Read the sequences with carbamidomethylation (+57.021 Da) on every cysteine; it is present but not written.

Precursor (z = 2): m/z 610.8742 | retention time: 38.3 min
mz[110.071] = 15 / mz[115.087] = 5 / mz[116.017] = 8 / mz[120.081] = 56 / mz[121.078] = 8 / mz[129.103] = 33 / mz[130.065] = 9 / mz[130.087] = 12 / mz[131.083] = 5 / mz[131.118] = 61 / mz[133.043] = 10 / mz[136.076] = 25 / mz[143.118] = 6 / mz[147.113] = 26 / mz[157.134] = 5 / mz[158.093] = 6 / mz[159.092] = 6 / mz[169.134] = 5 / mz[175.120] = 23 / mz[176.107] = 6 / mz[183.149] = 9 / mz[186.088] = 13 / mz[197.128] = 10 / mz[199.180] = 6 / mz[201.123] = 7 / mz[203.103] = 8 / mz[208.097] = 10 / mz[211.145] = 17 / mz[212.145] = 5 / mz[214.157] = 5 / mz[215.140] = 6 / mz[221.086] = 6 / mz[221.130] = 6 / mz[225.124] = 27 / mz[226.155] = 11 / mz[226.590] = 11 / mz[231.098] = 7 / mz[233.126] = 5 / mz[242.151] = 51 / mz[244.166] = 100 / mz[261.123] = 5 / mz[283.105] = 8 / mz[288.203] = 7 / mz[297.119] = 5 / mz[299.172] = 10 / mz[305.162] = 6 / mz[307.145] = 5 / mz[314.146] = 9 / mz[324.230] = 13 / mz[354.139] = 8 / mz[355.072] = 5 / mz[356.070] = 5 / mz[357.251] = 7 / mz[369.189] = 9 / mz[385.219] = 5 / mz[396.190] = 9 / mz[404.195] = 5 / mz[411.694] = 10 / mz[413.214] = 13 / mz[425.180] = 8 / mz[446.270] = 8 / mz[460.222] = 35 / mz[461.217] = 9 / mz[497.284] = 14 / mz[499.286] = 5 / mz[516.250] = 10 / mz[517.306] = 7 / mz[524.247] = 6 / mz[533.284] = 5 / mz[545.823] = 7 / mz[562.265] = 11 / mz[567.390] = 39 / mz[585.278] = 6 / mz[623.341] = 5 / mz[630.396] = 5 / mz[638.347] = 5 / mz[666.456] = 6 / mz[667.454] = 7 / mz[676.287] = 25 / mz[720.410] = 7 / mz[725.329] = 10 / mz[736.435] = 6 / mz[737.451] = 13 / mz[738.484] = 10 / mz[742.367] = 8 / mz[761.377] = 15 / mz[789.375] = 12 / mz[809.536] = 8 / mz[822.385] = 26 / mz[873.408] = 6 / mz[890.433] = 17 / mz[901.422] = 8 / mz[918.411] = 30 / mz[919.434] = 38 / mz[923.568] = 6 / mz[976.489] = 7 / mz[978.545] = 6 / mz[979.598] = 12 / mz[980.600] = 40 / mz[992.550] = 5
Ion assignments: 147.11 [y1]; 244.17 [y2]; 357.25 [y3]; 567.39 [y5]; 666.46 [y6]; 979.60 [y10]; 242.15 [b2]; 299.17 [b3]; 413.21 [b4]; 129.10 [y1-18]; 130.09 [y1-17]; 226.16 [y2-18]; 545.82 [y11-17^2]; 225.12 [b2-17]; 396.19 [b4-17]; 214.16 [a2]; 385.22 [a4]; 314.15 [int(GNAA)]; 324.23 [int(PLI)]
Assignment: LQGNAAVPLIPK
Probability: 99%
Could also be: none
Calculated mass: 1219.7289 Da
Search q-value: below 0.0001
Observed mass: 1219.734 Da

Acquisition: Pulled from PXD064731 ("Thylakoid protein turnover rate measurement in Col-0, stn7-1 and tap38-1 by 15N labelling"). Taxon: Arabidopsis thaliana. Sample details: strain: Col-0; genotype: wild type; treatment: 15N metabolic labelling. Peptides were produced with trypsin as the protease. The peptide ions were fragmented by HCD; the mass spectrometer was Orbitrap Exploris 240.